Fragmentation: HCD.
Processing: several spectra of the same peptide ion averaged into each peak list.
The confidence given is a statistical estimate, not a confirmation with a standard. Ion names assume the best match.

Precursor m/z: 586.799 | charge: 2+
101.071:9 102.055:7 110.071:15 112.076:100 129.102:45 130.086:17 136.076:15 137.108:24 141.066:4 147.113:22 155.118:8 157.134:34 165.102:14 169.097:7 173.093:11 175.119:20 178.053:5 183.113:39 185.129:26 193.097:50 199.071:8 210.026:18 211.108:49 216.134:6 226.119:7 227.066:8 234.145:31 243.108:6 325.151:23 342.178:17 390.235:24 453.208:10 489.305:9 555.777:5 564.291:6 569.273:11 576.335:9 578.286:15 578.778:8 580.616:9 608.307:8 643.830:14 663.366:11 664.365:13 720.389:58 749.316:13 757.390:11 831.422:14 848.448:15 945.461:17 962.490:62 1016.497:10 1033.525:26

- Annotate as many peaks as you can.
  147.113 (y_1 +K); 234.145 (y_2 +S); 390.235 (y_4 +GV); 489.305 (y_5 +V); 576.335 (y_6 +S); 663.366 (y_7 +S); 720.389 (y_8 +G); 848.448 (y_9 +Q); 962.490 (y_10 +N); 1033.525 (y_11 +A); 211.108 (b_2 +[Acetyl]-PA); 325.151 (b_3 +N); 453.208 (b_4 +Q); 129.102 (y_1-H2O); 130.086 (y_1-NH3); 216.134 (y_2-H2O); 831.422 (y_9-NH3); 945.461 (y_10-NH3); 1016.497 (y_11-NH3); 193.097 (b_2-H2O); 112.076 (a_1); 183.113 (a_2); 578.286 (p-NH3^2+); 243.108 (int. NQ); 101.071 (imm(Q)); 578.778 (p-NH3^2+ isotope)

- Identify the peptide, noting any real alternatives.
  [Acetyl]-PANQGSSVGVSK (confidence 99%)